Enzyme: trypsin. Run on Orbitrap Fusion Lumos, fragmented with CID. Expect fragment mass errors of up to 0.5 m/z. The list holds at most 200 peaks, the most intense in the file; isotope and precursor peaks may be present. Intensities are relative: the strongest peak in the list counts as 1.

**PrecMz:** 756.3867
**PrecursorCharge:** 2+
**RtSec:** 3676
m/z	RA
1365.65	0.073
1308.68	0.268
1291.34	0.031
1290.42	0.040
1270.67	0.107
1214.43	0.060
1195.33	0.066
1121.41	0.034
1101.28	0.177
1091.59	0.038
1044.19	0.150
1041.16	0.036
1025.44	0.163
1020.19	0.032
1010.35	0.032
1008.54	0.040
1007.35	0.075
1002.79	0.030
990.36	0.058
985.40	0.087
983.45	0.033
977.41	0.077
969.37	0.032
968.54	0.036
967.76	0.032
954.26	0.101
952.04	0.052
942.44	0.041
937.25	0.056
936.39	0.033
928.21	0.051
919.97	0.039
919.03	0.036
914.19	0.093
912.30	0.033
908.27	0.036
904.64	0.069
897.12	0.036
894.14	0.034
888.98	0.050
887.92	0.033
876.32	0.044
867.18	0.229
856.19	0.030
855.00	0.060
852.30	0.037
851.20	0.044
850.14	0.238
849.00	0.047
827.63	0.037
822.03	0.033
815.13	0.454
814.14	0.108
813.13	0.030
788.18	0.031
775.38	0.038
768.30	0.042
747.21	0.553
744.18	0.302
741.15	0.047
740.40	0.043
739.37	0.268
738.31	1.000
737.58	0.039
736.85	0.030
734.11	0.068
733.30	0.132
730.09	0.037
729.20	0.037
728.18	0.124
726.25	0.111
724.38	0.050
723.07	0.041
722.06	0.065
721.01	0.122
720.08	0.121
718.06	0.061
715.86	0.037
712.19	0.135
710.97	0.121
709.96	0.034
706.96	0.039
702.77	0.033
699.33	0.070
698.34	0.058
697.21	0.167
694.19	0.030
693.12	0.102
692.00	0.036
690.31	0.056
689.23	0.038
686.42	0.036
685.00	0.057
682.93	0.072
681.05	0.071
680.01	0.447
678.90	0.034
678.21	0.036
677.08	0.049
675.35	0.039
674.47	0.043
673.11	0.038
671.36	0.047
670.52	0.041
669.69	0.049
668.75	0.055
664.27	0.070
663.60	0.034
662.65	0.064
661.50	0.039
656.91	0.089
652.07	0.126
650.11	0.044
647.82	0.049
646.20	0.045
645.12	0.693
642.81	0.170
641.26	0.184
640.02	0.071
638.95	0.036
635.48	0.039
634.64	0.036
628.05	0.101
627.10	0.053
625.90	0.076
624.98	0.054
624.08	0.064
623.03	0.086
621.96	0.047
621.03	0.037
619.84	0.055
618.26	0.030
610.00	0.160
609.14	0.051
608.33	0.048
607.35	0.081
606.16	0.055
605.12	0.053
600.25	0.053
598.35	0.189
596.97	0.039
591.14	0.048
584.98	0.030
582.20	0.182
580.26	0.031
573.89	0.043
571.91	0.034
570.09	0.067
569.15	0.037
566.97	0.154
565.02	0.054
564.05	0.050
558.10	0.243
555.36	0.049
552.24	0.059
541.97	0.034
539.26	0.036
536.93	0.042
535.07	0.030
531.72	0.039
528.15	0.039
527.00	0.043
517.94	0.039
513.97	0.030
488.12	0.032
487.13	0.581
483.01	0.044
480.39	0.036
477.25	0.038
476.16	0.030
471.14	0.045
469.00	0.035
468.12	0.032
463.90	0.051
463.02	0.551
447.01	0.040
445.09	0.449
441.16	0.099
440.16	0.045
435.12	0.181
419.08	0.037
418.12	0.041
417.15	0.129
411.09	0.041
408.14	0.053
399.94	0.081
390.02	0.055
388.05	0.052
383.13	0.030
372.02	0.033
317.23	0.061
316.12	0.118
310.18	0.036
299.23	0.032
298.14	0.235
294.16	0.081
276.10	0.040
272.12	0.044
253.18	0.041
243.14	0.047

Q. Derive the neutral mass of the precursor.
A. A neutral mass of 1510.759 Da follows from (m/z − 1.00728) × 2.

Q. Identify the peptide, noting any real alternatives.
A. QLGC(nem)GLAVSAPGSAR, probability 0.99

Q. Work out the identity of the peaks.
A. 390.02 [y4]; 487.13 [y5]; 558.10 [y6]; 645.12 [y7]; 744.18 [y8]; 815.13 [y9]; 985.40 [y11]; 607.35 [y12^2]; 1270.67 [y13]; 527.00 [b4]; 697.21 [b6]; 867.18 [b8]; 954.26 [b9]; 1025.44 [b10]; 628.05 [y7-NH3]; 726.25 [y8-H2O]; 566.97 [b5-NH3]; 680.01 [b6-NH3]; 850.14 [b8-NH3]; 1007.35 [b10-H2O]; 747.21 [precursor-H2O^2]; 488.12 [y5 isotope]; 646.20 [y7 isotope]; 681.05 [b6-NH3 isotope]; 698.34 [b6 isotope]; 851.20 [b8-NH3 isotope]; 1008.54 [b10-H2O isotope]

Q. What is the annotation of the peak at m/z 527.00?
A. You are looking at b4 at m/z 527.00, which corresponds to the first 4 residues (QLGC), charge 1+.